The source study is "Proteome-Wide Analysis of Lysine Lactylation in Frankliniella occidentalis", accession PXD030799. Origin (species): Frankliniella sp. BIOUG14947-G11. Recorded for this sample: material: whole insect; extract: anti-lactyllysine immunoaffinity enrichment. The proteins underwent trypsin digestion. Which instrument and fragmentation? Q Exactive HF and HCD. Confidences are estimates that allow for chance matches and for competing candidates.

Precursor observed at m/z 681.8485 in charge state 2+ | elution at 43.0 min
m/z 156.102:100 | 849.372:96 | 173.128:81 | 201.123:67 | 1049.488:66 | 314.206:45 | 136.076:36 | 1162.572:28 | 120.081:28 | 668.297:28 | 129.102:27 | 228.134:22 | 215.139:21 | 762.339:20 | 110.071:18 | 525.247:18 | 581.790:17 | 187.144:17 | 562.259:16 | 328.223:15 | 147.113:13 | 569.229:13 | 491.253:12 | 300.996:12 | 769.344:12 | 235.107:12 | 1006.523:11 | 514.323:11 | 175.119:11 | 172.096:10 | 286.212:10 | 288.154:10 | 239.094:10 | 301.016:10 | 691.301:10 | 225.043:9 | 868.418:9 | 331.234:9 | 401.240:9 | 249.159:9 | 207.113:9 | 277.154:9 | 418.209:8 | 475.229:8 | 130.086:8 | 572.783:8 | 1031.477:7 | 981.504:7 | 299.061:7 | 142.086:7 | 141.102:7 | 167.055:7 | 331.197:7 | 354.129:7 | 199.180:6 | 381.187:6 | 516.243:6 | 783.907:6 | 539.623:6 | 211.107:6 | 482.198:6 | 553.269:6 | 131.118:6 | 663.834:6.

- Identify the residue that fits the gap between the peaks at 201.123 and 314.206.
  Observed difference: 113.083. Matching residue: leucine or isoleucine (L/I). Residue mass: 113.084.

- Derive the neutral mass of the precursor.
  With 1.00728 as the proton mass, (m/z − 1.00728) × 2 = 1361.682 Da.

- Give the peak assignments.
  418.21 y3, 475.23 y4, 562.26 y5, 691.30 y6, 762.34 y7, 849.37 y8, 1049.49 y9, 525.25 y9++, 1162.57 y10, 581.79 y10++, 201.12 b2, 314.21 b3, 514.32 b4, 1031.48 y9-H2O, 516.24 y9-H2O++, 572.78 y10-H2O++, 173.13 a2, 286.21 a3, 288.15 internal K[+72.0211]S, 381.19 internal SGHV, 401.24 internal LK[+72.0211]S, 110.07 imm(H), 136.08 imm(Y)

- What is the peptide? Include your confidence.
  SLLK[+72.0211]SAESGHVY, very likely, 90%

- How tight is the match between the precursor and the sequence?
  Computed m/z 681.8486, giving -0.2 ppm error.

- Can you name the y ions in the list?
  y3, y4, y5, y6, y7, y8, y9 and y10.

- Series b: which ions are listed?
  b2, b3 and b4.